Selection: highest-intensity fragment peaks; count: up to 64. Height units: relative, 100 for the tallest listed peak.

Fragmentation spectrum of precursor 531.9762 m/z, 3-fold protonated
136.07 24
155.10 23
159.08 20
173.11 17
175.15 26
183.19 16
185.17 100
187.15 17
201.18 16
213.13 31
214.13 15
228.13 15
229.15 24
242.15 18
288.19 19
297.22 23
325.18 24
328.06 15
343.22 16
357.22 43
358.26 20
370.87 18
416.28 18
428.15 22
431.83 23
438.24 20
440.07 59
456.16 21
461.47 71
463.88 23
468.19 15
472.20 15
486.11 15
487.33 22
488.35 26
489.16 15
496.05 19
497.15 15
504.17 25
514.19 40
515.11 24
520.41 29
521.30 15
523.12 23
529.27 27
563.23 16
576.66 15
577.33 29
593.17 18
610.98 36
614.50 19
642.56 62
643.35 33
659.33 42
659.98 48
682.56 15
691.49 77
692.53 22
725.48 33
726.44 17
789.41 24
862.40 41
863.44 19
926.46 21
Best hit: VIPGSTIHM(ox)ILQLR
ID confidence: 99%
Modifications: oxidation on M9; Calculated monoisotopic mass: 1592.9072 Da; Mass error: -0.3 ppm; Intensity explained: 32%; Cleavages seen: 9 of 13; Precursor neutral mass: 1592.907 Da; Residues whose order the peaks leave open: V1-I2, P3-G4, S5-T6, M9-I10
Fragment assignments: {"175.15": "y1", "185.17": "a2", "213.13": "b2", "288.19": "y2", "416.28": "y3", "461.47": "y12+++", "463.88": "y7++", "520.41": "y8++", "529.27": "y4", "614.50": "y10++", "642.56": "y5 or y11++", "691.49": "y12++", "789.41": "y6", "926.46": "y7"}

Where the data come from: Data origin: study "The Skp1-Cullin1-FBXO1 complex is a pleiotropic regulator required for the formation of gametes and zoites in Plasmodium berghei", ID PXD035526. The sample is from Plasmodium berghei anka. Sample conditions: strain: ANKA; extract: anti-HA co-immunoprecipitation. Fragments were measured at unit resolution, so match them within 0.5 m/z.